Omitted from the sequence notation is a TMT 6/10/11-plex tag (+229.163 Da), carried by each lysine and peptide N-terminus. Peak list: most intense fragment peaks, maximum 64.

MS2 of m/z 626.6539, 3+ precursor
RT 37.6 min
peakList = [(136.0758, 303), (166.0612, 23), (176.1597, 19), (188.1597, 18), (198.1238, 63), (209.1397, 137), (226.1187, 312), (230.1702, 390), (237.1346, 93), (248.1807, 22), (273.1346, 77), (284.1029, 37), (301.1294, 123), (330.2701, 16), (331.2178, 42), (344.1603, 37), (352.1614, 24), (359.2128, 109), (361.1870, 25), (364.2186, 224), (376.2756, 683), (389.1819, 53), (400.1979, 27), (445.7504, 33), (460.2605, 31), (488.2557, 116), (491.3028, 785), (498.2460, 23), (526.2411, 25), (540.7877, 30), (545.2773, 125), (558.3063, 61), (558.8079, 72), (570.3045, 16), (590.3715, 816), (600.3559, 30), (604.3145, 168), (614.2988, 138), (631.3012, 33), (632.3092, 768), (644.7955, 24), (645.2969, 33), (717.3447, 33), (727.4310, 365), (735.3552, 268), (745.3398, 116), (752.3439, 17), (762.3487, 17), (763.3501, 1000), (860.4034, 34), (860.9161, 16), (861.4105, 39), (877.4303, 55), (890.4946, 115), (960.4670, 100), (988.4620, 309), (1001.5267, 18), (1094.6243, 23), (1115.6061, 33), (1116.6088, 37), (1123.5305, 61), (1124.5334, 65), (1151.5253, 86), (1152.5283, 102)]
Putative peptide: EEGSMPQYHVDK
Reliability: very high
Other candidates: n/a
Mods: only the fixed ones | Precursor mass error: +0.2 ppm | Explained intensity: 94% | Bonds covered: 11 of 11 | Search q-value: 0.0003 | Species: Drosophila melanogaster | Order not shown by the fragments: none
Fragment assignments: 136.0758 imm(Y), 198.1238 int. PQ-CO, 209.1397 int. HV-CO, 226.1187 int. PQ, 230.1702 intact tag, 237.1346 int. HV, 273.1346 int. YH-CO, 301.1294 int. YH, 331.2178 a(1), 352.1614 int. HVD, 359.2128 b(1), 364.2186 y(4)^2, 376.2756 y(1), 389.1819 int. PQY, 400.1979 int. YHV, 445.7504 y(5)^2, 460.2605 a(2), 488.2557 b(2), 491.3028 y(2), 526.2411 int. PQYH, 545.2773 b(3), 558.3063 y(7)^2, 558.8079 y(7)^2 iso1, 590.3715 y(3), 604.3145 a(4), 614.2988 b(4)-H2O, 632.3092 b(4), 644.7955 b(9)^2, 645.2969 b(9)^2 iso1, 727.4310 y(4), 735.3552 a(5), 745.3398 b(5)-H2O, 763.3501 b(5), 860.4034 b(6), 890.4946 y(5), 960.4670 a(7), 988.4620 b(7), 1001.5267 y(6)-NH3, 1115.6061 y(7), 1116.6088 y(7) iso1, 1123.5305 a(8), 1124.5334 a(8) iso1, 1151.5253 b(8), 1152.5283 b(8) iso1

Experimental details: The sample analysed here came from Drosophila melanogaster. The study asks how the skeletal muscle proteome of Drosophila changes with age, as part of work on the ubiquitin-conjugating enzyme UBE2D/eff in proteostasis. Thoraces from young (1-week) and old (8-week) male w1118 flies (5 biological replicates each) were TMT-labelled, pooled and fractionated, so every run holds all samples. Sample details: run type: fraction series; strain: w1118; material: thorax (skeletal muscle), male; mixed conditions: age 1 week and 8 weeks; fraction: 3. Proteins were subjected to digestion with trypsin. Instrument: Orbitrap Fusion (fragmentation by HCD).